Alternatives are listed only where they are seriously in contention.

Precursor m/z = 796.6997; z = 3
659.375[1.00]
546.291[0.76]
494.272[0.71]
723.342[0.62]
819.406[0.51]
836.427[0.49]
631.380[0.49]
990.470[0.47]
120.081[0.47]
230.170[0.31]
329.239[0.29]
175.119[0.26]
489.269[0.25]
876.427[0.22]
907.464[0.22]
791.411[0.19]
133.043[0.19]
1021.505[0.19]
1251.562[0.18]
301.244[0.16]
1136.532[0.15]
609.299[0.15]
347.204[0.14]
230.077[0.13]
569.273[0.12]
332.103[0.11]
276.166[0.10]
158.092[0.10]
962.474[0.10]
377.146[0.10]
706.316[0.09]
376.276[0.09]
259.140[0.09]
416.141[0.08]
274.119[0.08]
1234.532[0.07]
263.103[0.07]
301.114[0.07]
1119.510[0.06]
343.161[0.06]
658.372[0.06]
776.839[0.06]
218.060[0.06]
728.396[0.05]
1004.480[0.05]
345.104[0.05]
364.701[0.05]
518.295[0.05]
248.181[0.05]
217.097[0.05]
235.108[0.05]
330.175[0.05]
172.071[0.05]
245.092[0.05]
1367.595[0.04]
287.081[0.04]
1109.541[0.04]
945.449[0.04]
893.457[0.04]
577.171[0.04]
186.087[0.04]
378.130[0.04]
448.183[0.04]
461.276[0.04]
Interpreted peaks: 659.38 (b4) | 546.29 (b3) | 494.27 (y4) | 723.34 (y6) | 819.41 (b5) | 836.43 (y7) | 631.38 (a4) | 990.47 (b7) | 120.08 (Imm-F) | 230.17 (whole tag) | 329.24 (b1) | 175.12 (y1) | 489.27 (b2) | 876.43 (b6) | 907.46 (y8) | 791.41 (a5) | 133.04 (Imm-C(cam)) | 1021.51 (y9) | 1251.56 (y11) | 301.24 (a1) | 1136.53 (y10) | 609.30 (y5) | 347.20 (y3) | 230.08 (int DN) | 332.10 (int C(cam)GN) | 276.17 (y2) | 158.09 (y1-NH3) | 962.47 (a7) | 377.15 (int NFD) | 706.32 (y6-NH3) | 259.14 (y2-NH3) | 416.14 (int DDNA) | 263.10 (int FD) | 301.11 (int DNA) | 343.16 (int IND) | 776.84 (y14-NH3^2) | 218.06 (int C(cam)G) | 1004.48 (y9-NH3) | 345.10 (int DDN) | 518.30 (a3) | 235.11 (int FD-CO) | 330.18 (y3-NH3) | 172.07 (int GN) | 1367.60 (b10) | 186.09 (int NA) | 378.13 (int FDD) | 448.18 (int NDFA) | 461.28 (a2)
Proposed peptide: (tmt)-VC(cam)GLC(cam)GNFDDNAINDFATR
Assignment confidence: almost certain, 99%
Modifications: a TMT 6/10/11-plex tag on the N-terminus, carbamidomethylation on C2 and carbamidomethylation on C5
Precursor mass error: -2.7 ppm
Matched intensity: 91%
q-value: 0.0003
Protein match: Mucin-5B (MUC5B, Q9HC84)
Protein positions: 1022-1040
Stretches of unproven order: none

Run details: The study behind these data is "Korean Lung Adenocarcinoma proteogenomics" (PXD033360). Organism: Homo sapiens. Recorded for this sample: material: lung tissue; clinical group: never-smoker lung adenocarcinoma without EGFR or ALK alteration; extract: tryptic peptides, high-pH reversed-phase fraction, global proteome; fraction: 11. The digesting enzyme was trypsin. Mass spectrometer: Q Exactive. Fragmentation method: HCD.